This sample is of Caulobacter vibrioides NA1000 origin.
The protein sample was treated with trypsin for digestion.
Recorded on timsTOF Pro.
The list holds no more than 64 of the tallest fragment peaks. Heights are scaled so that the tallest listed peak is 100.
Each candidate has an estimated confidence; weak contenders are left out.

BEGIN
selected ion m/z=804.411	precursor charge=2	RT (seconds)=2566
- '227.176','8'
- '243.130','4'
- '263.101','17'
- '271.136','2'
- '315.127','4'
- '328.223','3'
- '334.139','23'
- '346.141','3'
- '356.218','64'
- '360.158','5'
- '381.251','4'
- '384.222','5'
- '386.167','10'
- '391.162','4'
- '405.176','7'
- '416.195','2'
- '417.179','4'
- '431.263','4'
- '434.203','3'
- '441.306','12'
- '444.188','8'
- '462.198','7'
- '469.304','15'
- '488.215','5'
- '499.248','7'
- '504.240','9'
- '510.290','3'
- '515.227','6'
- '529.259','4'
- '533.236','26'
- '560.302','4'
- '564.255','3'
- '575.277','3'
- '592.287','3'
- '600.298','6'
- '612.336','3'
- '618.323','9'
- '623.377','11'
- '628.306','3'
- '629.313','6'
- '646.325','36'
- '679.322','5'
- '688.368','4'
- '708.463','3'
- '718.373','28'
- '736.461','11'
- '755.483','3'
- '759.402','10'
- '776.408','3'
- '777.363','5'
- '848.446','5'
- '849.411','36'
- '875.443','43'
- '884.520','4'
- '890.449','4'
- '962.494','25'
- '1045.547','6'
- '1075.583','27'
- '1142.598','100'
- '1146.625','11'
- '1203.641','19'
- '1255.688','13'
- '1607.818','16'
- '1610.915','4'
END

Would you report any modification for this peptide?
No modifications to list.

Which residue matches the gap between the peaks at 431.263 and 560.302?
Gap: 129.039 | Match: glutamate (E) | Residue mass: 129.043

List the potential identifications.
FDAAGAILMASENAVK, probability 99%

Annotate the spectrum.
  646.325 b(7)
  849.411 y(8)
  718.373 y(7)
  1075.583 y(10)
  533.236 b(6)
  962.494 y(9)
  334.139 b(3)
  1203.641 y(12)
  263.101 b(2)
  1607.818 precursor
  1146.625 y(11)
  759.402 b(8)
  618.323 a(7)
  444.188 b(5)-H2O
  227.176 internal IL
  462.198 b(5)
  405.176 b(4)
  515.227 b(6)-H2O
  560.302 y(5)
  890.449 b(9)
  315.127 internal ENA
  431.263 y(4)
  434.203 a(5)
  628.306 b(7)-H2O

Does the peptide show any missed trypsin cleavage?
There are none.

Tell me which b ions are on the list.
b2, b3, b4, b5, b6, b7, b8 and b9.